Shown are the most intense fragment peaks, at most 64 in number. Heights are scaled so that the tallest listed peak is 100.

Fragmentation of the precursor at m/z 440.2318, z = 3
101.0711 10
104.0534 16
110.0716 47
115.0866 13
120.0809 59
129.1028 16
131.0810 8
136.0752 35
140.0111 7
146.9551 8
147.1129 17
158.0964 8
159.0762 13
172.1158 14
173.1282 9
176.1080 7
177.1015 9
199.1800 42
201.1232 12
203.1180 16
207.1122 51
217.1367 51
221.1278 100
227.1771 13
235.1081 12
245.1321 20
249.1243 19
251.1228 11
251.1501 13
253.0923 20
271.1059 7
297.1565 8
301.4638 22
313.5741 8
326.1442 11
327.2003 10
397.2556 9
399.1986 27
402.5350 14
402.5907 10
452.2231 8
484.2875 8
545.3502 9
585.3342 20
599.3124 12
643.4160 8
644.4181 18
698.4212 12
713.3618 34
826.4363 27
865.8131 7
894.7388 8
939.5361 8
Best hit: TFMLINSLHDK
Chance of being right: 99%
Next best: none
Elemental formula: C59H95N15O17S; Precursor mass error: -1.2 ppm; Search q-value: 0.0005
Ions assigned: 104.0534 = immonium M; 110.0716 = immonium H; 120.0809 = immonium F; 129.1028 = y_1-H2O; 147.1129 = y_1; 221.1278 = a_2; 249.1243 = b_2; 399.1986 = y_3; 452.2231 = int. NSLH; 599.3124 = y_5; 713.3618 = y_6; 826.4363 = y_7; 939.5361 = y_8

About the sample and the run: Biological source: Sus scrofa domesticus. The proteins were cleaved with trypsin. The mass spectrometer used was Q Exactive HF, with HCD as the fragmentation method.